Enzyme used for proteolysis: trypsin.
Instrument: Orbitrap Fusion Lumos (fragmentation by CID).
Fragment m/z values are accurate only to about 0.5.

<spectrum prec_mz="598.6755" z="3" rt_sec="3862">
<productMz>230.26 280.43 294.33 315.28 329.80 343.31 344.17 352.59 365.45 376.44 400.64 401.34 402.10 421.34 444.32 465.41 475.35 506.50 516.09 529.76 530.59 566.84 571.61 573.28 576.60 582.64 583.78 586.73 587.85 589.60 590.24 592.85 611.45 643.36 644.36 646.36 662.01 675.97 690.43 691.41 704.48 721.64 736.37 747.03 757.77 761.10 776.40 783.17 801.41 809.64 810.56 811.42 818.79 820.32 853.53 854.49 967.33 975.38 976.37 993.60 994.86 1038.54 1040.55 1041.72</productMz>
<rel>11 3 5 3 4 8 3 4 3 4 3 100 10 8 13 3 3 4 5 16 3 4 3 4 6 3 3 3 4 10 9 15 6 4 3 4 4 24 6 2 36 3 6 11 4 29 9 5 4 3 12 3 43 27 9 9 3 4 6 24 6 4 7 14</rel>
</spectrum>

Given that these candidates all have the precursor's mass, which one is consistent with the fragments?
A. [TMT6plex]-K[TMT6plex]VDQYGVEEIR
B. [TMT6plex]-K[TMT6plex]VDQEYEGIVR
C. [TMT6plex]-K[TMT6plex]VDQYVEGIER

Choice B ([TMT6plex]-K[TMT6plex]VDQEYEGIVR).

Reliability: almost certain
Peak annotations: 401.34 -> b3 2+; 444.32 -> y4; 529.76 -> b5 2+; 573.28 -> y5; 592.85 -> precursor-H2O 3+; 611.45 -> b6 2+; 675.97 -> b7 2+; 704.48 -> b8 2+; 736.37 -> y6; 761.10 -> b9 2+; 810.56 -> b10 2+; 993.60 -> y8